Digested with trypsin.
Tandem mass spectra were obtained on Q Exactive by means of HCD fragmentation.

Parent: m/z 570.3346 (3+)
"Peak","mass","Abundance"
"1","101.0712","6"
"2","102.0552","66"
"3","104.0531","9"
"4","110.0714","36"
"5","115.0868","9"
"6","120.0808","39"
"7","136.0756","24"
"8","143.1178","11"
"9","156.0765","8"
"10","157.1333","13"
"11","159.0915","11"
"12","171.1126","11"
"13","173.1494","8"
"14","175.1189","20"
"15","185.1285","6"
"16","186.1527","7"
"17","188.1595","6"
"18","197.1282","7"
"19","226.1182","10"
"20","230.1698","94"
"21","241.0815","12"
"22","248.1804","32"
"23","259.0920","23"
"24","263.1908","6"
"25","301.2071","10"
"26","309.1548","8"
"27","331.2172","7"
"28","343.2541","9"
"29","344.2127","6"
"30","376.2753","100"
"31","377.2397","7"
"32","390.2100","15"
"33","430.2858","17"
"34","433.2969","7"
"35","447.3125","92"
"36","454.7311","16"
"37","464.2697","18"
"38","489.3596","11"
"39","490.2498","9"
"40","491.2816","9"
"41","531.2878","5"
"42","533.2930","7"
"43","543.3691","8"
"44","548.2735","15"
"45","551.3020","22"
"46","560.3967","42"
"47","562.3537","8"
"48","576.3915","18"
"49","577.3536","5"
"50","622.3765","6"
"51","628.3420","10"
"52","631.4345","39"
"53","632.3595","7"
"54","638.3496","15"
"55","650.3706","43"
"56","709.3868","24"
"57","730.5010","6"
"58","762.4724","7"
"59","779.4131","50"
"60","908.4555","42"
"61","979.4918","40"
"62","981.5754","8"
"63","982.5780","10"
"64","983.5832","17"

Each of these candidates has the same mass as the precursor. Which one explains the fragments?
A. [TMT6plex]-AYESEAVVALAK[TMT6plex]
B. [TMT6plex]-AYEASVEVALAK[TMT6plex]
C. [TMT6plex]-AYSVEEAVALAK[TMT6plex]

Option C: [TMT6plex]-AYSVEEAVALAK[TMT6plex]. Per candidate, the matched b and y ions number 8 for A, 8 for B and 12 for C.

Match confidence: near certain, 99%
Fragment assignments: 376.2753 -> y(1), 230.1698 -> cleaved tag, 447.3125 -> y(2), 102.0552 -> imm E, 779.4131 -> b(5), 650.3706 -> b(4), 908.4555 -> b(6), 560.3967 -> y(3), 979.4918 -> b(7), 631.4345 -> y(4), 136.0756 -> imm Y, 259.0920 -> EE internal, 551.3020 -> b(3), 464.2697 -> b(2), 430.2858 -> y(2)-NH3, 157.1333 -> AL-CO internal, 241.0815 -> EE-H2O internal, 171.1126 -> AV internal, 143.1178 -> AV-CO internal, 301.2071 -> b(1), 543.3691 -> y(3)-NH3, 632.3595 -> b(4)-H2O, 533.2930 -> b(3)-H2O, 622.3765 -> a(4), 730.5010 -> y(5), 185.1285 -> AL internal